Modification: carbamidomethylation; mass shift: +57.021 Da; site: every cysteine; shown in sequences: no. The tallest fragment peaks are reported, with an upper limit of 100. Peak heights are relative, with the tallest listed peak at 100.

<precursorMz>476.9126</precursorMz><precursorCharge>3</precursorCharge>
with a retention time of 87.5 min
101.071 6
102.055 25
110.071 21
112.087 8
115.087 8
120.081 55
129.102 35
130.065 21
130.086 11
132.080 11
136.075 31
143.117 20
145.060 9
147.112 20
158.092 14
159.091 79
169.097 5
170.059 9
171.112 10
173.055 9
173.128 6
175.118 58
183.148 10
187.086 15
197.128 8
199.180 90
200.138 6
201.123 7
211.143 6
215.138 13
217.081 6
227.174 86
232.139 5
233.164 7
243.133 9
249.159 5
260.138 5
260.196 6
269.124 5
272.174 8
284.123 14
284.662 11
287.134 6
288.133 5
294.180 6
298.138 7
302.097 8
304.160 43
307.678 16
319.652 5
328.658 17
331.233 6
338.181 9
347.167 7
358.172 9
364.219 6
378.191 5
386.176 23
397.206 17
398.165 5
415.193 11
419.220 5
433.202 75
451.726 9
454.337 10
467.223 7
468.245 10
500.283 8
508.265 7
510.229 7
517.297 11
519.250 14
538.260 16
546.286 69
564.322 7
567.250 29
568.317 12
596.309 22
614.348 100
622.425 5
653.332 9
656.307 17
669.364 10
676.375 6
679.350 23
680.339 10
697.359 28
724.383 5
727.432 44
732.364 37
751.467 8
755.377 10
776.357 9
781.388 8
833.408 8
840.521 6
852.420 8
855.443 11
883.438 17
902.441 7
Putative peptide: DNRPLTWIEER, 99%
PTMs: none | Mass error: +0.2 ppm | Intensity explained: 35% | Cleavages seen: 7 of 10 | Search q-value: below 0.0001 | Protein: Biliverdin reductase A (blvra, A0A671UCA6) | Residues: 203-213 | Species: Sparus aurata
Annotation:
- 175.118: y(1)
- 304.160: y(2)
- 433.202: y(3)
- 546.286: y(4)
- 732.364: y(5)
- 833.408: y(6)
- 386.176: b(3)
- 596.309: b(5)
- 697.359: b(6)
- 883.438: b(7)
- 158.092: y(1)-NH3
- 287.134: y(2)-NH3
- 415.193: y(3)-H2O
- 358.172: y(5)-NH3++
- 679.350: b(6)-H2O
- 680.339: b(6)-NH3
- 568.317: a(5)
- 669.364: a(6)
- 855.443: a(7)
- 102.055: Imm-E
- 112.087: Imm-R-NH3
- 159.091: Imm-W

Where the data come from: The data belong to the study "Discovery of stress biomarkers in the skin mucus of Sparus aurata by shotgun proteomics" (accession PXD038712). Taxonomy: Sparus aurata. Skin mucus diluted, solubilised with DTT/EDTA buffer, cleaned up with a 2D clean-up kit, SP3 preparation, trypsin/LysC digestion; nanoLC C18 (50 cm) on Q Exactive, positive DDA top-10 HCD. Sample conditions: material: skin mucus; treatment: repeated net-handling. Proteins were proteolysed with trypsin. Mass spectrometer used: Q Exactive.